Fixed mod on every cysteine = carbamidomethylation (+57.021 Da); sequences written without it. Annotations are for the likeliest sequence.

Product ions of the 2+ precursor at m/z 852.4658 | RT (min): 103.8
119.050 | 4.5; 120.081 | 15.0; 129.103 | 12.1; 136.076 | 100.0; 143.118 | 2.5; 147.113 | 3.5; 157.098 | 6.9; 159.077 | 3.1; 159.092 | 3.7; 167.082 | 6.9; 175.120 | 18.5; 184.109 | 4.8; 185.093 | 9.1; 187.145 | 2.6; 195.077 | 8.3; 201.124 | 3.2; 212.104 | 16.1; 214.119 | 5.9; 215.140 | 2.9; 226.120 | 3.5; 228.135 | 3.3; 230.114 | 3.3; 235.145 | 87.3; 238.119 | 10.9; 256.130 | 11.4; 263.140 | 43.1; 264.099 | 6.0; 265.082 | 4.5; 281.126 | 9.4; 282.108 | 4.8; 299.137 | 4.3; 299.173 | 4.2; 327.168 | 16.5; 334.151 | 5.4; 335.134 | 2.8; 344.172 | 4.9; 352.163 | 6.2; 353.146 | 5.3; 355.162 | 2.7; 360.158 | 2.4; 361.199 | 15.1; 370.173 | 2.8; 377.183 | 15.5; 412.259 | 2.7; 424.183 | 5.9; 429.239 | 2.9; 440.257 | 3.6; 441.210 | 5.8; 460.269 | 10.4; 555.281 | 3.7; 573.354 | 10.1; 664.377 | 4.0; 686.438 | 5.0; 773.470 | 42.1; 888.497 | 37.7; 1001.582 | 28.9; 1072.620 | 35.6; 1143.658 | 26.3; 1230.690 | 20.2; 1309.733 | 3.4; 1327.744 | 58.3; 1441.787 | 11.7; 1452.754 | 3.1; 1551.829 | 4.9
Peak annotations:
y1 +R	175.12
y2 +W	361.20
y3 +V	460.27
y4 +L	573.35
y5 +L	686.44
y6 +S	773.47
y7 +N(+0.98)	888.50
y8 +I	1001.58
y9 +A	1072.62
y10 +A	1143.66
y11 +S	1230.69
y12 +P	1327.74
y12++	664.38
y13 +N	1441.79
b2 +YV	263.14
b3 +N	377.18
y2-NH3	344.17
y12-H2O	1309.73
b3-NH3	360.16
a2	235.15
int. PS-CO	157.10
int. SA	159.08
int. PS-H2O	167.08
int. NP-CO	184.11
int. PS	185.09
int. SL	201.12
int. NP	212.10
int. VN	214.12
int. SAA	230.11
int. PSA-H2O	238.12
int. PSA	256.13
int. NPS-H2O	281.13
int. NPS	299.14
int. PSAA	327.17
int. NPSA	370.17
int. IN(+0.98)SL	429.24
int. PSAAIN(+0.98)	555.28
imm Y	136.08
imm W	159.09
Peptide matches:
* YVNPSAAIN(+0.98)SLLVWR 0.99
Modifications: deamidation on N9 | Chemical formula: C79H122N20O22 | Theoretical neutral mass: 1702.9043 Da | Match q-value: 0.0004 | From protein: Hydrazine synthase subunit alpha (kuste2861, Q1Q0T2) | Residues: 734-748 | Organism: Kuenenia stuttgartiensis | Observed mass: 1702.917 Da | Order not fixed by the main ion series: Y1-V2

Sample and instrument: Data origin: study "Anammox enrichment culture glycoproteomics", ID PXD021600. The study covers Candidatus Kuenenia stuttgartensis and Candidatus Brocadia sapporoensis. Sample conditions: material: enrichment culture biomass. Cleaved with trypsin. How were the spectra acquired? On Q Exactive, using HCD.